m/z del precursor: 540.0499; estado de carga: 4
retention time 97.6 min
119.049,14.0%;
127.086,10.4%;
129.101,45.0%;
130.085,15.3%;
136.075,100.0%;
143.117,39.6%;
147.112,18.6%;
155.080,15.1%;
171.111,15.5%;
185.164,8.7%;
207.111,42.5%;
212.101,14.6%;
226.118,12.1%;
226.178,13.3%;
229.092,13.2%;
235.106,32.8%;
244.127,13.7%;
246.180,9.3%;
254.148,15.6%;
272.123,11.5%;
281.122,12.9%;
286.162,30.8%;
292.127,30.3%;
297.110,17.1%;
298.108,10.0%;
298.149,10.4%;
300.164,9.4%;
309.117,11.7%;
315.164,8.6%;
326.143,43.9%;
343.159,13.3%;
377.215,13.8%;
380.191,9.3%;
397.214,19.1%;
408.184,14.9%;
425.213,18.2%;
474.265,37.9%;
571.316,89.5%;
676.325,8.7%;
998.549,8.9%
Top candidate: YAGIGDVIVATVKDAIPGGNVK (confidence 0.90)
Chemical formula: C97H161N25O30
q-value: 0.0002
Species: Streptomyces coelicolor
What each peak is:
imm Y: 136.08
y6: 571.32
y1-H2O: 129.10
int PGGN: 326.14
a2: 207.11
int GI-CO: 143.12
y5: 474.27
b2: 235.11
y6 2+: 286.16
b3: 292.13
y1: 147.11
int PGGNV: 425.21
int GI: 171.11
y1-NH3: 130.09
int PG: 155.08
int PGG: 212.10
int KD: 244.13
int GIGD: 343.16
int GGN: 229.09
int GDV: 272.12
int PG-CO: 127.09
y2: 246.18
y10: 998.55
b7: 676.33
int KDA: 315.16

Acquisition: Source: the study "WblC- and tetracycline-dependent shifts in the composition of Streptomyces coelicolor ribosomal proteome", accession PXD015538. Sample organism: Streptomyces coelicolor A3(2). Recorded for this sample: strain: A3(2); material: 70S ribosome fraction; genotype: wild type; treatment: untreated. The sample was digested using trypsin. Instrument used: Q Exactive. Fragmentation used: HCD.